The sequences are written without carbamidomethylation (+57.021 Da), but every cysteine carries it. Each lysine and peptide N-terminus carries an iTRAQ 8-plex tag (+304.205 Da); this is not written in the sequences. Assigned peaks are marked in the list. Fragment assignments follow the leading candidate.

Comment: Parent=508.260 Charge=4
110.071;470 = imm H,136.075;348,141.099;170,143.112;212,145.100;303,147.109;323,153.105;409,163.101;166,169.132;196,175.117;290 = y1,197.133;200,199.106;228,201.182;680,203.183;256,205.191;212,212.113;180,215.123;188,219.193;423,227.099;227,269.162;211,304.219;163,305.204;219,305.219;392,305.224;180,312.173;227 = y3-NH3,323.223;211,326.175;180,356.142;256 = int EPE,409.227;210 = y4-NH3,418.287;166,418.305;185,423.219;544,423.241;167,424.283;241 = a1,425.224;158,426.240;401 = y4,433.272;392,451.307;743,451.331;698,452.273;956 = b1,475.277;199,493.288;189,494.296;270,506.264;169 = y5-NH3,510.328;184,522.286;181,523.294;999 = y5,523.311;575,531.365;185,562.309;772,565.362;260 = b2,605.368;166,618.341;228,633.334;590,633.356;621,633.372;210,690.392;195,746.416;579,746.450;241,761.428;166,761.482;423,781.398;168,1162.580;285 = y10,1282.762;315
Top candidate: FISSEPEEFHPPPGR
Confidence: strong
Modifications: only the fixed ones | Molecular formula: C86[13C]7H136N23[15N]O27 | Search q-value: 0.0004 | Observed mass: 2029.011 Da

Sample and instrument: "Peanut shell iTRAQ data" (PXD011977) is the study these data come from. Sample source (organism): Arachis hypogaea. Sample conditions: run type: fraction series; material: shell; extract: high-pH reversed-phase peptide fraction; itraq channels: mixed treatment conditions. For digestion, trypsin was used. Instrument: TripleTOF 5600.